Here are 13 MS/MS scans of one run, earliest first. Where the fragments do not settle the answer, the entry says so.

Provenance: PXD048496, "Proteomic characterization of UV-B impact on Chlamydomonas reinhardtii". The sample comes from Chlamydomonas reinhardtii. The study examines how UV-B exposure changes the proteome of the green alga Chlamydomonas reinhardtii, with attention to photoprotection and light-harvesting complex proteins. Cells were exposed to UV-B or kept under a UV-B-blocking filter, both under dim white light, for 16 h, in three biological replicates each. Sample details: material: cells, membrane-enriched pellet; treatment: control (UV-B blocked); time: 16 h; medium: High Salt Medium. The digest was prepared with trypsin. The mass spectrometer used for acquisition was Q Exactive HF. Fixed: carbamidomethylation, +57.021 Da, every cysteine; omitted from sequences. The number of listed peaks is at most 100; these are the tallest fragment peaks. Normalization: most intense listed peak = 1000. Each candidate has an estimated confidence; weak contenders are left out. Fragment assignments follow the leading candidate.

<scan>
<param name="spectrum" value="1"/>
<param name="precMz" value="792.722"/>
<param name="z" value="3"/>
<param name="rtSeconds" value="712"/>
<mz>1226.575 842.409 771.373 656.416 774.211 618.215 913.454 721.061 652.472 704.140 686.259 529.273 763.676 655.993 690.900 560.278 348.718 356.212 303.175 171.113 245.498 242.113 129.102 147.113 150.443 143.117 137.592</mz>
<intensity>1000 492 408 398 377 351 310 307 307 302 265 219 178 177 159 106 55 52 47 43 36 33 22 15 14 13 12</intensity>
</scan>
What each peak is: 303.175: y2 +QR, 529.273: y4 +PE, 771.373: y7 +GNA, 842.409: y8 +A, 913.454: y9 +A, 1226.575: y12 +PTD, 171.113: b2 +VA, 143.117: a2, 242.113: internal GPS
Putative peptide: VAGPSGPAAKDQAPTDAAGNAPEQR (0.90)
PTMs: none

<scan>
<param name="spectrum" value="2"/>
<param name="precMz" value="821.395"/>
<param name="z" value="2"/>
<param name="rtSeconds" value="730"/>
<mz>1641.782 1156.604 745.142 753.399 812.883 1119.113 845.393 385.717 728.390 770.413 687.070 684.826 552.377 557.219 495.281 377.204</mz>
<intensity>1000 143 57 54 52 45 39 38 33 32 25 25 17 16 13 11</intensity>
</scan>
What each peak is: 770.413: y7, 385.717: y7++, 1156.604: y11, 557.219: b5, 753.399: y7-NH3, 377.204: y7-NH3++, 812.883: parent-NH3++, 1641.782: parent
Putative peptide: (ac)-AEQDASVEPSSRPAR (0.60)

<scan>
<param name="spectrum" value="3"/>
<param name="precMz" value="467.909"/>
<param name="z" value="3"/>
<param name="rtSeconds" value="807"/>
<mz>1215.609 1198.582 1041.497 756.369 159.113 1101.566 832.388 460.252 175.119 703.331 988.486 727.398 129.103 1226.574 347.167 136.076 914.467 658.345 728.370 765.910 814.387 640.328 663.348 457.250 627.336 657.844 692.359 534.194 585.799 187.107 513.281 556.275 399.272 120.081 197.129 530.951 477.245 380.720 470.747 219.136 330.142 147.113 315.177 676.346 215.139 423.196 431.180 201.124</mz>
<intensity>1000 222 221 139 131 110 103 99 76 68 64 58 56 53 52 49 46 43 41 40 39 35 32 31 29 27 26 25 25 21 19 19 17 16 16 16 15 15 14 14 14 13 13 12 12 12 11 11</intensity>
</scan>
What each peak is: 175.119: y1 +R, 347.167: y3 +GD, 460.252: y4 +L, 703.331: y6 +NE, 832.388: y7 +E, 988.486: y8 +R, 1101.566: y9 +L, 1215.609: y10 +N, 657.844: y11++ +V, 187.107: b2 +SV, 330.142: y3-NH3, 1198.582: y10-NH3, 159.113: a2, 513.281: internal NLRE, 658.345: y11++ M+1
Putative peptide: SVNLRENELGDR (0.99)
PTMs: none

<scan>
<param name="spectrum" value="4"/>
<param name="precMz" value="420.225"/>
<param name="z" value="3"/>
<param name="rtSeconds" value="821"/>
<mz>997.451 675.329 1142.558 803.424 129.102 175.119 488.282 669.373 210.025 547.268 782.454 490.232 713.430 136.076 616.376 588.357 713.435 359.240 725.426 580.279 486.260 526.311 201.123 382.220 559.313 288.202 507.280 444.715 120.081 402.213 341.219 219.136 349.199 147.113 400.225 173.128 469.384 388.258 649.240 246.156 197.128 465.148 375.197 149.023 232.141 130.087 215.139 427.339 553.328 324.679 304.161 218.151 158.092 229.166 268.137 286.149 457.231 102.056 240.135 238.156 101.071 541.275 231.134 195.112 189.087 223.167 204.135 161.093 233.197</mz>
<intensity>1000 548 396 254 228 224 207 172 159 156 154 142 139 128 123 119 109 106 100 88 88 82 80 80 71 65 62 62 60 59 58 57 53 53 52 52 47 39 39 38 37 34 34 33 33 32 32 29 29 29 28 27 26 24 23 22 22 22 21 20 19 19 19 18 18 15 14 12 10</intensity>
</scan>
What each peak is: 175.119: y1 +R, 288.202: y2 +I, 359.240: y3 +A, 488.282: y4 +E, 616.376: y5 +K, 713.430: y6 +P, 189.087: b2 +TS, 158.092: y1-NH3, 161.093: a2, 102.056: immonium E
Putative peptide: TSELDPKEAIR (0.90)
PTMs: none

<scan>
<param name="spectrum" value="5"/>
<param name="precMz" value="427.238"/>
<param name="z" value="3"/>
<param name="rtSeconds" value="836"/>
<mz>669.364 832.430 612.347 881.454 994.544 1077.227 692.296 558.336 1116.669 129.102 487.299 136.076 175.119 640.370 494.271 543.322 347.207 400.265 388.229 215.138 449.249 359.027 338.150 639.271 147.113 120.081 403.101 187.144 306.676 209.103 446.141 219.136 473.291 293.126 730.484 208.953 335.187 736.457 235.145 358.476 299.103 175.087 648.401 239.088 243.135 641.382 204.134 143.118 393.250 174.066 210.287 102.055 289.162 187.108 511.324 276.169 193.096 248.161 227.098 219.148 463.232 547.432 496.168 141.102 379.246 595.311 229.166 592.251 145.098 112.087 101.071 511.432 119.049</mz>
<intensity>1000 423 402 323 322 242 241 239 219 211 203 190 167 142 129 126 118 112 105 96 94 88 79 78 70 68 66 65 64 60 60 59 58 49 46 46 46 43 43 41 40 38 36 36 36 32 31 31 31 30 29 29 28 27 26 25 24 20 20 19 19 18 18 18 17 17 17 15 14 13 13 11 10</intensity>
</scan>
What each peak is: 175.119: y1 +R, 881.454: y7, 994.544: y8 +I, 215.138: b2 +TI, 187.144: a2, 101.071: immonium Q, 102.055: immonium E, 112.087: immonium R-NH3, 136.076: immonium Y
Putative peptide: TIAIGTYQEKR (0.85)
PTMs: none

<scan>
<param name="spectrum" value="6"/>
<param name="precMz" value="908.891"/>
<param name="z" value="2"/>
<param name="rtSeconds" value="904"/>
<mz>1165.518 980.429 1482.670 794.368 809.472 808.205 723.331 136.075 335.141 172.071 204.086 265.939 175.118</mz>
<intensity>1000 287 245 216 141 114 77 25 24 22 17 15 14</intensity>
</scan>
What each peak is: 175.118: y1 +R, 723.331: y6, 794.368: y7 +A, 980.429: y9 +AD, 1165.518: y11 +GQ, 1482.670: y14 +STE, 172.071: b2 +GN, 335.141: b3 +Y, 136.075: immonium Y
Putative peptide: GNYSTEGQADASSSWTR (0.90)
PTMs: none

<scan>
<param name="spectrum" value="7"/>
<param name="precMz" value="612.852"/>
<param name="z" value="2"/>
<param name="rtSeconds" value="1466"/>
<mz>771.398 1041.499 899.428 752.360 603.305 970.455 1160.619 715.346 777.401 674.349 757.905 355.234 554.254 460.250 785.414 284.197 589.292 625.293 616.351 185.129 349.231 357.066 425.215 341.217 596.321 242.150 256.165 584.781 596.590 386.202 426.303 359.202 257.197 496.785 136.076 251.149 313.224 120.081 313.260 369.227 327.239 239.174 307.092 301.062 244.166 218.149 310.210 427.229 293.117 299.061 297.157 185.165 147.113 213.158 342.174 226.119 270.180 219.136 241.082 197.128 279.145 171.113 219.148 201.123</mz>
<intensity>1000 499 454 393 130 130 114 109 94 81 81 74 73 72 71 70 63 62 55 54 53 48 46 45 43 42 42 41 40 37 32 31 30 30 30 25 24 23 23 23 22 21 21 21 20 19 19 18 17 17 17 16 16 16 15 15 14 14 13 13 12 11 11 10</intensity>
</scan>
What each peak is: 147.113: y1 +K, 218.149: y2 +A, 603.305: y7, 674.349: y8 +A, 771.398: y9 +P, 386.202: y9++, 171.113: b2 +LG, 284.197: b3 +L, 355.234: b4 +A, 201.123: y2-NH3, 327.239: a4, 226.119: internal PAG, 242.150: internal GLA, 297.157: internal PAGA, 341.217: internal GLAV, 425.215: internal PAGAGA
Putative peptide: LGLAVPAGAGAEAK (0.99)
PTMs: none

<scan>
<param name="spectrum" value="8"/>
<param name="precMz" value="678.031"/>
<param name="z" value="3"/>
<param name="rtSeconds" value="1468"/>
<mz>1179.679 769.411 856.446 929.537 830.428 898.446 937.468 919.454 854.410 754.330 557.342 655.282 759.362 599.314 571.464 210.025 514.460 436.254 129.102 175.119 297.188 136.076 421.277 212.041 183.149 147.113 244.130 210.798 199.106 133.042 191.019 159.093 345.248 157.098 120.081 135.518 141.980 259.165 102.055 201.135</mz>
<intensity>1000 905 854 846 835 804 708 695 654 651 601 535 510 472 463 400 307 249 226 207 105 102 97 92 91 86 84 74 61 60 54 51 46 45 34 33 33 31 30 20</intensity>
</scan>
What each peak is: 147.113: y1 +K, 557.342: y5, 769.411: y7 +PD, 856.446: y8 +S, 1179.679: y11 +PIL, 655.282: b5, 754.330: b6 +V, 129.102: y1-H2O, 244.130: y2-NH3, 102.055: immonium E, 136.076: immonium Y
Putative peptide: KYSEM(ox)VVPILSPDPAKNK (0.90)
PTMs: oxidation on M5

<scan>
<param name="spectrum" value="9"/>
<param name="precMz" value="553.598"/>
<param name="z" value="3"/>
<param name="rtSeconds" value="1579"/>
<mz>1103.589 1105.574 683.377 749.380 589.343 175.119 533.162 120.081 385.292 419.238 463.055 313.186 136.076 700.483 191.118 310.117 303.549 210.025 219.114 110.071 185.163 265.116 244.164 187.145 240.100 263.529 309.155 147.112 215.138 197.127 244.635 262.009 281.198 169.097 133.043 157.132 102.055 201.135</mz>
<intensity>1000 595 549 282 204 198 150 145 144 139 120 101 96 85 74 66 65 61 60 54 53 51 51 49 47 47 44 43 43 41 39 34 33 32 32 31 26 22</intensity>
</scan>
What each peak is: 175.119: y1 +R, 419.238: y3 +IM, 589.343: y5 +GL, 749.380: y6 +C, 110.071: immonium H, 133.043: immonium C(cam)
Putative peptide: VTHSIPDCCGLIMR (0.90)
PTMs: only the fixed ones

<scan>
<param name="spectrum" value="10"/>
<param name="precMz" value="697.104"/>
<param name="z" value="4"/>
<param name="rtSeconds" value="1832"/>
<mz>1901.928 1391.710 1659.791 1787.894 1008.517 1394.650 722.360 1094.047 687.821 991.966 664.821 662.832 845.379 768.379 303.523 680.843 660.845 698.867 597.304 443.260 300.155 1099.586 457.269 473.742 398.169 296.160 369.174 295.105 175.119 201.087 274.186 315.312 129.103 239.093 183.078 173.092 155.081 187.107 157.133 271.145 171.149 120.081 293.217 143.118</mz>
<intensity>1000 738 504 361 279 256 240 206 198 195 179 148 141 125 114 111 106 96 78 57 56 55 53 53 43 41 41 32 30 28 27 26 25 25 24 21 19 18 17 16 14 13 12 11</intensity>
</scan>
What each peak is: 175.119: y1 +R, 473.742: y7++, 722.360: y12++, 1659.791: y14 +TD, 1787.894: y15 +K, 1901.928: y16 +N, 1094.047: y19++ +TAI, 201.087: b2 +EA, 183.078: b2-H2O, 296.160: b3-H2O, 662.832: b13-H2O++, 173.092: a2, 300.155: internal LAD
Putative peptide: EALADVTAINKTDLASPETQEQERR (0.90)
PTMs: none

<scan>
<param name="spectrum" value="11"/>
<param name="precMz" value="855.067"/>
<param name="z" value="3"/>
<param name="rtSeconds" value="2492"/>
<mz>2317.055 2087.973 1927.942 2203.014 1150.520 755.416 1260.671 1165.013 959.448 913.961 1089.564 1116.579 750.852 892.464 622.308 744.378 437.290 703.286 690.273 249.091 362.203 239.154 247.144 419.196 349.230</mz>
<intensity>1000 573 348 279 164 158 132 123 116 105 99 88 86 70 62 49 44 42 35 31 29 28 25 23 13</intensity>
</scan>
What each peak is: 959.448: y7, 622.308: y9++ +QR, 750.852: y11++ +QE, 913.961: y14++ +NLV, 1927.942: y15 +T, 2087.973: y16 +C, 2203.014: y17 +D, 2317.055: y18 +N, 247.144: b2 +FV, 1150.520: y18-NH3++
Putative peptide: FVNDCTNLVQEQRYEEYVTR (0.90)
PTMs: only the fixed ones

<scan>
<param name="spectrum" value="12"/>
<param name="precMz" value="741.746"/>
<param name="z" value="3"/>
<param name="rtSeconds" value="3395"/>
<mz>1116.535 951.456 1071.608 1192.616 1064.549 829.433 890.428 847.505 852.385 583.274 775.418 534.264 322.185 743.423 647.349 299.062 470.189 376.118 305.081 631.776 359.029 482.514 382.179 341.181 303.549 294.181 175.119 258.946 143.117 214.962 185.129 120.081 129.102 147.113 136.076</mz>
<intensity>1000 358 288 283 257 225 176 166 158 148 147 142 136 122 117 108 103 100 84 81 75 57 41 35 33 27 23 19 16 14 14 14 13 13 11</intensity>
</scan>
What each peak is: 147.113: y1 +K, 294.181: y2 +F, 847.505: y8, 1064.549: b11, 1192.616: b12 +Q, 129.102: y1-H2O, 382.179: b8-H2O++, 120.081: immonium F
Putative peptide: (pyro)-QGRNPSTGAVLQIAASKAPVFK (0.90)
PTMs: cyclisation to pyroglutamate on the N-terminus

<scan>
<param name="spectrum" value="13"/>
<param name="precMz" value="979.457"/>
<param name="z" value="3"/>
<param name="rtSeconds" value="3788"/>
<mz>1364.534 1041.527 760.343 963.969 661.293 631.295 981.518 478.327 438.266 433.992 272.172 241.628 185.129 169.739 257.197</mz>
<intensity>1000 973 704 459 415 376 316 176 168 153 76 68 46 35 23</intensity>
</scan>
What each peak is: 272.172: y2 +PR, 631.295: y5 +AQC, 760.343: y6 +E, 1364.534: y11, 185.129: b2 +LA
Putative peptide: LALWDYKPGAALTTACDDDVEAQCPR (0.60)